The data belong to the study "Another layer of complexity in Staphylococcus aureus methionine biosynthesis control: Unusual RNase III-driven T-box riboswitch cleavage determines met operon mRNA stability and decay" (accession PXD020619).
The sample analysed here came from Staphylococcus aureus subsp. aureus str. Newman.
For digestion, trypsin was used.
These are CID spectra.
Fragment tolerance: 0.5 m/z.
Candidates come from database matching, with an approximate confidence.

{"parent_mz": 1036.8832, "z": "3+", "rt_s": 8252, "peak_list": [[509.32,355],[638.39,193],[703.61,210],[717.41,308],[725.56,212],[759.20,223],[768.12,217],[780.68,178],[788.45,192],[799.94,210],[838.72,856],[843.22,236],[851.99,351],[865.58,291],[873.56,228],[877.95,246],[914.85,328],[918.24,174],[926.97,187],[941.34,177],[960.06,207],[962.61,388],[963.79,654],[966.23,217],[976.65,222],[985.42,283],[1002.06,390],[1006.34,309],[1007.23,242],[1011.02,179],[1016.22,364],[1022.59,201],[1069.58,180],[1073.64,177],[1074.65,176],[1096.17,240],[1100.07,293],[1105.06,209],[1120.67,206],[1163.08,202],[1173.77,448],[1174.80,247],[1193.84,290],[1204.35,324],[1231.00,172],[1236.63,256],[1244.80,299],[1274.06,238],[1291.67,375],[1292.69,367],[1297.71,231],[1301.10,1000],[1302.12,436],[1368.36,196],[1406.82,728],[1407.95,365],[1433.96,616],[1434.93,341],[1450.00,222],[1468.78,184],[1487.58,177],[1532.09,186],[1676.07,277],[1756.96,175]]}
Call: NVLGLEGAHSAELDPATPYPIIDLLPEQK(+8.01)
P(correct): 0.90
Also possible: nothing close
Modifications: a heavy SILAC label on K29
Elemental formula: C134[13C]6H222N32[15N]2O45
Calculated monoisotopic mass: 3107.6270 Da
Precursor mass error: +0.2 ppm
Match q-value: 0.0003
From protein: CTP synthase (pyrG, A6QIX1)
Neutral mass: 3107.628 Da
Order not fixed by the main ion series: N1-L13, P15-A16, P18-Y19, P20-I21, I22-L25, P26-K29
Peak assignments: {"y(4)": 509.32, "y(8)": 963.79, "y(10)": 1173.77, "y(12)": 1433.96, "y(13)++": 768.12, "y(15)++": 851.99, "b(13)": 1291.67, "b(14)": 1406.82, "b(17)": 1676.07, "b(17)++": 838.72, "b(21)++": 1073.64, "b(25)++": 1301.10, "y(15)-H2O++": 843.22, "b(9)-H2O": 873.56, "y(17)++ or y(27)+++": 966.23, "y(10) iso1": 1174.80, "b(13) iso1": 1292.69, "b(14) iso1": 1407.95, "y(12) iso1": 1434.93}